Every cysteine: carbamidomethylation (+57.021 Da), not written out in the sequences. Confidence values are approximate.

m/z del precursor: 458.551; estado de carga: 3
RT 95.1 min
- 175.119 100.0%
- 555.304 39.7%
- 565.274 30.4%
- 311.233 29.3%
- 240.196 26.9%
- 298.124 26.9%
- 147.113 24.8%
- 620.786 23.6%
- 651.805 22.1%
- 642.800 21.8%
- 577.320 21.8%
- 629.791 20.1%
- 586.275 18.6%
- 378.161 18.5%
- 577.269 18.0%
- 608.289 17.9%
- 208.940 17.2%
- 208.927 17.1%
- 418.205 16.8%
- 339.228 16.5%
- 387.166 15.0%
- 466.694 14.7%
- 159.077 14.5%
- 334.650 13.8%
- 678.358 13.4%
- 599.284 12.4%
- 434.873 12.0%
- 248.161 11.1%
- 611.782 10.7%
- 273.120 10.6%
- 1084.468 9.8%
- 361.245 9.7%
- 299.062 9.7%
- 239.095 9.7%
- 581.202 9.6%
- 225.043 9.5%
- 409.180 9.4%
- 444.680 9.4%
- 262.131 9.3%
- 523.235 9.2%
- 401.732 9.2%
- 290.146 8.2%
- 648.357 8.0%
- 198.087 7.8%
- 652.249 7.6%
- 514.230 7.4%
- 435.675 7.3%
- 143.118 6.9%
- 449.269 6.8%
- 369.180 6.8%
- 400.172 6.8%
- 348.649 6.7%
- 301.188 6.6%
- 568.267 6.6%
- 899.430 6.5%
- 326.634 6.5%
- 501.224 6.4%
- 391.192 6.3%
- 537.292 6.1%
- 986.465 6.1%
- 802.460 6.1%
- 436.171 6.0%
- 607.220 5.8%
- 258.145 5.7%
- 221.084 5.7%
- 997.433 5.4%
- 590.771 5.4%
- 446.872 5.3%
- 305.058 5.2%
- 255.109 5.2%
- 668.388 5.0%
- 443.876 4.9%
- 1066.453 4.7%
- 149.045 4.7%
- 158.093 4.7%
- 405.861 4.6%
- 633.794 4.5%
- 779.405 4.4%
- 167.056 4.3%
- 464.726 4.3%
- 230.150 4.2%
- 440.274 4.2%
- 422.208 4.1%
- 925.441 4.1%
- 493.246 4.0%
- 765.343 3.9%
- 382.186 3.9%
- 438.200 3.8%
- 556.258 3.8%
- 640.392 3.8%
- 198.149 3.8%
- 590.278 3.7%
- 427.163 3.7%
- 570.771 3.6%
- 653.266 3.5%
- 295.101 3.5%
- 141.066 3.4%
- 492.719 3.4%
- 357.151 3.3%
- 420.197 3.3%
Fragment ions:
141.07,b2-H2O
158.09,y1-NH3
159.08,b2
175.12,y1
198.09,b3-H2O
258.15,int(SGI)
273.12,y2-NH3
290.15,y2
405.86,y10+++
418.21,y3
434.87,y11+++
466.69,y7++
514.23,y8-H2O++
523.24,y8++
565.27,y4
570.77,y9-H2O++
599.28,y10-H2O++
608.29,y10++
642.80,y11-H2O++
651.81,y11++
678.36,y5
779.41,y6
Hits:
1) ASGIIDTLFQDR plus a calcium ion in place of two protons (+37.947 Da), site not determined (0.90)
Protein match: Clusterin (Clu, Q06890)
Organism: Mus musculus
Observed mass: 1372.631 Da

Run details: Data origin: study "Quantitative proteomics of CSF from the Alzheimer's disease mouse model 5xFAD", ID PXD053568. Origin (species): Mus musculus. The study tests how amyloid pathology in the 5xFAD Alzheimer's disease mouse model changes the cerebrospinal fluid proteome, using an improved CSF collection method. CSF from 7-month-old 5xFAD mice and wild-type littermates (n = 5 each) was analysed by label-free LC-MS/MS with both data-dependent and data-independent acquisition. The sample: material: cerebrospinal fluid. The peptides come from proteins digested with trypsin. The mass spectrometer used was Q Exactive HF, with HCD as the fragmentation method.